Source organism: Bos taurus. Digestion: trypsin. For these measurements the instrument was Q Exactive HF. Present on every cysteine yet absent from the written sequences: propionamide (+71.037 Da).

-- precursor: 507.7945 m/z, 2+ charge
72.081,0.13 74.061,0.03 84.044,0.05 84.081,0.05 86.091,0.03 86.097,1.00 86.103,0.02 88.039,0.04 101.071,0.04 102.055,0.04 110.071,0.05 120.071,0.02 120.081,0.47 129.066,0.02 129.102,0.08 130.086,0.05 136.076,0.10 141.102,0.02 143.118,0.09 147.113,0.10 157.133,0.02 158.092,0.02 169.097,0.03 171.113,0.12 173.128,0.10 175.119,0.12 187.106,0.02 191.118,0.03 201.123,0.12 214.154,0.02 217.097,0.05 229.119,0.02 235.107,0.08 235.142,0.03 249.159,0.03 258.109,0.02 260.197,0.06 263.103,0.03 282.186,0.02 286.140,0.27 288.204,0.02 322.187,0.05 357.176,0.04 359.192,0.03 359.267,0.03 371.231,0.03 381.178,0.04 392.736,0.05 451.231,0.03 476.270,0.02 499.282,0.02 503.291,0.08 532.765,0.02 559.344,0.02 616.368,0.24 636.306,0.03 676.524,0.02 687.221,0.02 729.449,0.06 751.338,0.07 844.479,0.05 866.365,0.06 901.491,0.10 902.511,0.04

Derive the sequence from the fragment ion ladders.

The precursor appears at m/z 507.7945 with charge 2+; its neutral mass is 1013.574 Da.

We read the y series from the C-terminus, starting from water plus a proton (19.018):
y1 147.113: +128.095 = K
y2 260.197: +113.084 = L/I
y3 359.267: +99.070 = V
y5 559.344: +200.077 = tentatively A + E, order unknown
y6 616.368: +57.024 = G
y7 729.449: +113.081 = L/I
y8 844.479: +115.030 = D
y9 901.491: +57.012 = G
Delta (MH+ - last y): 113.09 = L/I

From the N-terminus, the b series, with one proton (1.007) as its origin:
b2 171.113: +170.106 = tentatively A + V, or G + L/I, order unknown
b3 286.140: +115.027 = D

Putting the steps together: LGDLG[200.077 Da]VLK. This is not a full sequence. Each L may be isoleucine.

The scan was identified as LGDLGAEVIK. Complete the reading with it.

200.077: AE, 200.080 by calculation
Its calculated mass is 1013.576 Da, and the precursor gives 1013.574.

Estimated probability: 0.99
Identified fragments:
V immonium	72.081
E-H2O immonium	84.044
K-NH3 immonium	84.081
L/I immonium	86.097
D immonium	88.039
internal-GA-CO	101.071
E immonium	102.055
internal-GA	129.066
y1-H2O+	129.102
y1-NH3+	130.086
a2+	143.118
y1+	147.113
b2+	171.113
internal-DL-CO	201.123
internal-DL	229.119
internal-GAE	258.109
y2+	260.197
b3+	286.140
internal-DLGA	357.176
y3+	359.267
precursor-NH3++	499.282
y5+	559.344
y6+	616.368
y7+	729.449
y8+	844.479
y9+	901.491